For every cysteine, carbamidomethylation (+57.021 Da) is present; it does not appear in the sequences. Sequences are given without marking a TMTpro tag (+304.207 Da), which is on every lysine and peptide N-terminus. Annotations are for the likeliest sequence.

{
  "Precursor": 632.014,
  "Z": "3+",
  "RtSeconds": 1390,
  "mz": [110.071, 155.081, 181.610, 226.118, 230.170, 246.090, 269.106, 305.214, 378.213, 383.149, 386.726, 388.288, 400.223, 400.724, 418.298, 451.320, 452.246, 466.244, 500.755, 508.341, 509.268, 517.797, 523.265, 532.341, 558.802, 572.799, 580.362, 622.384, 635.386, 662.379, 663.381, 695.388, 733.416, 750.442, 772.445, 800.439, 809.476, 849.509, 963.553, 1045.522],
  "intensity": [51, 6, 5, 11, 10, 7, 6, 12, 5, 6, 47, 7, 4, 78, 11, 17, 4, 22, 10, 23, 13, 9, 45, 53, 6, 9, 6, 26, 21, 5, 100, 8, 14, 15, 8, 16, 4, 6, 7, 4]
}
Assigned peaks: 451.320 (y1 +K), 508.341 (y2 +G), 622.384 (y3 +N), 750.442 (y4 +Q), 849.509 (y5 +V), 963.553 (y6 +N), 418.298 (b1 +L), 532.341 (b2 +N), 663.381 (b3 +M), 800.439 (b4 +H), 400.724 (b4++), 466.244 (b5++ +M), 1045.522 (b6 +N), 523.265 (b6++), 572.799 (b7++ +V), 733.416 (y4-NH3), 635.386 (a3), 772.445 (a4), 246.090 (internal-NM), 269.106 (internal-MH), 383.149 (internal-NMH), 110.071 (Imm-H), 305.214 (cleaved tag)
Possible identities:
* LNMHMNVQNGK | 99%
Molecular formula: C68[13C]14H138N20[15N]4O22S2
Monoisotopic mass: 1893.0210 Da
Share of listed intensity explained: 78%
Backbone bonds with an ion: 10 of 10
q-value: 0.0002
Taxon: Homo sapiens
Observed mass: 1893.020 Da
Order not shown by the fragments: none

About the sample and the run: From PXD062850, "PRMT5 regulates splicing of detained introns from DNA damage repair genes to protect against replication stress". The specimen is from Homo sapiens. Sample conditions: material: Merkel cell carcinoma cells. The sample was digested using trypsin. Instrument = Orbitrap Eclipse; fragmentation = HCD.